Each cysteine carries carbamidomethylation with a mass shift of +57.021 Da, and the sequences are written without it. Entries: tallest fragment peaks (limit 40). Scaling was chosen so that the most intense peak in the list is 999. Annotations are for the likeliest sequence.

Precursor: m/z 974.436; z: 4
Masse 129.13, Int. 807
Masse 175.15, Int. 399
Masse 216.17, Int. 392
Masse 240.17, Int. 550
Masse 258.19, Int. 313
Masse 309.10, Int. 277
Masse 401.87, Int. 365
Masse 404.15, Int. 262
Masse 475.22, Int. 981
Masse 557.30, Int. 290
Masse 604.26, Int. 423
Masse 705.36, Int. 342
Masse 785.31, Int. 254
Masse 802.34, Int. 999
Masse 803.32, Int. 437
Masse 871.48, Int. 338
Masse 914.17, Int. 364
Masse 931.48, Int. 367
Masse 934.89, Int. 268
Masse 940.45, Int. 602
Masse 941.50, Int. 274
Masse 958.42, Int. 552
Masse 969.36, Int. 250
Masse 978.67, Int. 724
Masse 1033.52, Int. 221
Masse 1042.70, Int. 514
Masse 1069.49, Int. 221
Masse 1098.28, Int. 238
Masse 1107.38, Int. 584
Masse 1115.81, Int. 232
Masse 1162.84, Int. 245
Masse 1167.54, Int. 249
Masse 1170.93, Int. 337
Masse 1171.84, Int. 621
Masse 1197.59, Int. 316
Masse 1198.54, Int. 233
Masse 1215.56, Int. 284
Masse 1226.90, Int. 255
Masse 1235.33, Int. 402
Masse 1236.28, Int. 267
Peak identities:
m/z 175.15: y1
m/z 401.87: b8^2 or y7^2
m/z 404.15: y3
m/z 475.22: y4
m/z 557.30: b5
m/z 604.26: y5
m/z 705.36: y6
m/z 802.34: y7 or b8
m/z 871.48: y8-H3PO4
m/z 914.17: b17^2
m/z 931.48: b9
m/z 958.42: y9-H3PO4
m/z 969.36: y8
m/z 978.67: b18^2
m/z 1033.52: b19-H2O^2
m/z 1042.70: b19^2
m/z 1098.28: b20-H2O^2 or b29^3
m/z 1107.38: b20^2
m/z 1167.54: y10-NH3
m/z 1170.93: b21^2
m/z 1215.56: y11-H3PO4
m/z 1226.90: y32^3 or b22-NH3^2
m/z 1235.33: b22^2
Best hit: [Acetyl]-SSKPDTGSEISGPQRQEEQEQQIEQSS[Phospho]PTEANDR 0.90
Modified residues: acetylation on the N-terminus and phosphorylation on S27
Elemental formula: C152H245N48O70P
Bonds covered: 14 of 33

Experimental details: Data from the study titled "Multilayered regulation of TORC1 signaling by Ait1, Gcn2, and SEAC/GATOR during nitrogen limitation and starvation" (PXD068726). The biological source of the sample is Saccharomyces cerevisiae. The proteins underwent trypsin digestion. Measured on Orbitrap Fusion Lumos. Low-resolution MS/MS; allow 0.5 m/z on fragment masses.